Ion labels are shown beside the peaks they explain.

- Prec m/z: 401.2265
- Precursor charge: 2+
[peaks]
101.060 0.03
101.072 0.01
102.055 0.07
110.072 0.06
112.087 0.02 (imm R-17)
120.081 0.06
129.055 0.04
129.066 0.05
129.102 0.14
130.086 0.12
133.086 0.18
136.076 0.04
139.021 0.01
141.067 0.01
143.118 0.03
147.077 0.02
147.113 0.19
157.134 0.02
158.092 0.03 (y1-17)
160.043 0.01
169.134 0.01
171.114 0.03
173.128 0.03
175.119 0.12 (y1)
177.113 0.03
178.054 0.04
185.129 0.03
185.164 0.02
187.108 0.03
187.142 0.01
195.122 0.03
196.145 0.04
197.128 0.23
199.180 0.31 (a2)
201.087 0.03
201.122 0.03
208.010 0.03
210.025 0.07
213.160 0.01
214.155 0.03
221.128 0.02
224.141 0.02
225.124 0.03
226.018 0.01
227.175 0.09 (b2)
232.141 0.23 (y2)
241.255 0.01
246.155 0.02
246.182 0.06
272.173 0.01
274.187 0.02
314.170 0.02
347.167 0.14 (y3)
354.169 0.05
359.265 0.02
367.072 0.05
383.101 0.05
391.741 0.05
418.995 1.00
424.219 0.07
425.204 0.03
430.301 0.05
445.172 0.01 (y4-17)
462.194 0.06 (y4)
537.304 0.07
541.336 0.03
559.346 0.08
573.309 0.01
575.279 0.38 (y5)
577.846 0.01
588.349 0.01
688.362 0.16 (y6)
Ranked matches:
  ILLDDGR | doubtful
  LLLDDGR | doubtful
  IILDDGR | doubtful
The I/L forms fit the peaks equally well.
Observed mass: 800.438 Da

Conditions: Peptides were generated by digestion with trypsin. Measurements were performed with Orbitrap Fusion as the instrument. Fragment m/z values are singly charged equivalents where a charge could be assigned, and as recorded otherwise.